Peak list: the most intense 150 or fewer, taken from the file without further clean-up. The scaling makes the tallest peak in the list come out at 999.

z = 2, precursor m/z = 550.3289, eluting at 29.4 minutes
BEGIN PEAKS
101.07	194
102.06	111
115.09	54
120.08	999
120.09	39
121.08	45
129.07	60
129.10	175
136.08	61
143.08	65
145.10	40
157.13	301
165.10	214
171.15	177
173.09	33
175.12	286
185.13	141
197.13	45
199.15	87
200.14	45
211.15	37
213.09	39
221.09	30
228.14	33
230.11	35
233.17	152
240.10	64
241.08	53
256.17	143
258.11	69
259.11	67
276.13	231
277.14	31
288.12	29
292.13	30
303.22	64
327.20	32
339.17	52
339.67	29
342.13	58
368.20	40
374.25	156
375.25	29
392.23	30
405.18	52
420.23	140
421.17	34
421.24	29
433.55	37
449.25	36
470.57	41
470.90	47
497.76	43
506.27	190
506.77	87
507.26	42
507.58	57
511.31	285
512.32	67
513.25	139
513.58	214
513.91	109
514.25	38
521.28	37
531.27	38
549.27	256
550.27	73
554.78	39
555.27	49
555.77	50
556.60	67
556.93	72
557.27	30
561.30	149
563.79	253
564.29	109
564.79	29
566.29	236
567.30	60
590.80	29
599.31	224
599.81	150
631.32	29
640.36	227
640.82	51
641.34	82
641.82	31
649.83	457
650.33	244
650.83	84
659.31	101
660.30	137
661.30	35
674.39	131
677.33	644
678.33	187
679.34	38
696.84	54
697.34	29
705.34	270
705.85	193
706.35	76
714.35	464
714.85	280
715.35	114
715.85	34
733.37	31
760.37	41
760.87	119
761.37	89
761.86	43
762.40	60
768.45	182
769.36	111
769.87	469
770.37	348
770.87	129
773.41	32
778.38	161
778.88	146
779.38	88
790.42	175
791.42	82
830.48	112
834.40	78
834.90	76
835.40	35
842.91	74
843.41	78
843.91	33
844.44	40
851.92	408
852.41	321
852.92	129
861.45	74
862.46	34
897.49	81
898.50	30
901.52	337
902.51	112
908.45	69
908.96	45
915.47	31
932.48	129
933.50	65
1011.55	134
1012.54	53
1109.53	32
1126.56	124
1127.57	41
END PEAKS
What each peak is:
- y1, 175.12
- y5, 561.30
- y6, 674.39
- y8, 830.48
- y9, 901.52
- b2, 199.15
- b4, 327.20
- a2, 171.15
- immonium E, 102.06
- y9 13C, 902.51
Possible peptides:
* VVAGVLGELSR - 90%
Elemental formula: C48H86N14O15
Matched intensity: 9%
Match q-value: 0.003
From protein: Methionine aminopeptidase (map, A0A1M6G9T3)
Residues: 19-29
Measured neutral mass: 1098.643 Da
Probably mixed in: KAGYEQIAAIFQETADNEKEHAKR, charge 5, m/z 550.28; its peaks: b2 200.14, y2 303.22, y3 374.25, b4 420.23, y4 511.31, b5 549.27, y5 640.36, b6 677.33, y6 768.45, b7 790.42, b8 861.45, y7 897.49, y8 1011.55, y9 1126.56

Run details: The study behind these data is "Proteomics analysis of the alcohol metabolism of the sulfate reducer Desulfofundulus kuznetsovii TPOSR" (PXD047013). Sample source (organism): Desulfofundulus sp. TPOSR. Recorded for this sample: strain: TPOSR (DSM 110707); genome: GCF_011393055.1; material: cells; treatment: lactate (20 mM) as electron donor; time: mid-exponential phase. Proteins were cut into peptides with trypsin. Instrument: Orbitrap Exploris 480; fragmentation: HCD.